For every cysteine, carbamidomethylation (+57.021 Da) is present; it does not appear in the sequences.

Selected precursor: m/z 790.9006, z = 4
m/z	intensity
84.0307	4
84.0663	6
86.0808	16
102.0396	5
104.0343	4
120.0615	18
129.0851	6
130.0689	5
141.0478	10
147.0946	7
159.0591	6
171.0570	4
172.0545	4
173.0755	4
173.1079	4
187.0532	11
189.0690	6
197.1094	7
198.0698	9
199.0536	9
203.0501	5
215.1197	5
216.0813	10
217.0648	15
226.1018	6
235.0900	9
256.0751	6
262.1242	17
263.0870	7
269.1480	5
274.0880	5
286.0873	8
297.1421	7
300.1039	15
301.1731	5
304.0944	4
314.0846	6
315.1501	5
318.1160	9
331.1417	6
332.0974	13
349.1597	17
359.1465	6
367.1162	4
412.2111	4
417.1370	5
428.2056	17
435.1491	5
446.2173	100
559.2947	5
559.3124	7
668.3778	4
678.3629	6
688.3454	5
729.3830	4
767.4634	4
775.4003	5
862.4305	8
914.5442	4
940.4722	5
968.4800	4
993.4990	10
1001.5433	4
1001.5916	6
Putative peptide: ADSEDFSFVRDTVITAVNTVMSSEIPSDK, about even, 60%; other, about even, 40%
Fragment matches:
446.2173	y4
559.3124	y5
688.3454	y6
862.4305	y8
428.2056	y4-H2O

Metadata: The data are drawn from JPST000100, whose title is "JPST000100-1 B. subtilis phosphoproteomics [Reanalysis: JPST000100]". The sample under study is from Bacillus subtilis. Experimental condition: extract: phosphopeptide enrichment. The protease used was trypsin. Data acquired on TripleTOF 5600.